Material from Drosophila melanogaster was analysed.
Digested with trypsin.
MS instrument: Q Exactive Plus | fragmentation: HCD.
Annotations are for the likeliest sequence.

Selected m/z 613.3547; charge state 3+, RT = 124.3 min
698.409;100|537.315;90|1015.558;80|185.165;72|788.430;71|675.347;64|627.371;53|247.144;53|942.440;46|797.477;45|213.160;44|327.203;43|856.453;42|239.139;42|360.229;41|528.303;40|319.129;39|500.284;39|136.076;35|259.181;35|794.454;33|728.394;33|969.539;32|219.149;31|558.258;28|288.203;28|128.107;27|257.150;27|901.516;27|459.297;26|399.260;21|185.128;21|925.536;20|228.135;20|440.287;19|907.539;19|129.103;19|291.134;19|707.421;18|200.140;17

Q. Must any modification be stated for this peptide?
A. Yes, the following: a heavy SILAC label on R19.

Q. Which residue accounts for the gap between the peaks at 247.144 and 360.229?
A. A difference of 113.085 is observed; it matches leucine or isoleucine (L/I), residue mass 113.084.

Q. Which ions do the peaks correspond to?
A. 185.128 = y1; 219.149 = a2; 228.135 = internal-GAV; 247.144 = b2; 360.229 = b3; 399.260 = y3; 459.297 = b4; 528.303 = y4; 627.371 = y5; 698.409 = y6; 797.477 = y7; 925.536 = y9

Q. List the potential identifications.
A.
1. VFIVVGGGPSGAVAVETIR(+10) (very high)

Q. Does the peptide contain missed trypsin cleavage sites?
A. It has none.

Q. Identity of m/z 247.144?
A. What appears at m/z 247.144 is b2, namely the first 2 residues (VF), charge 1+.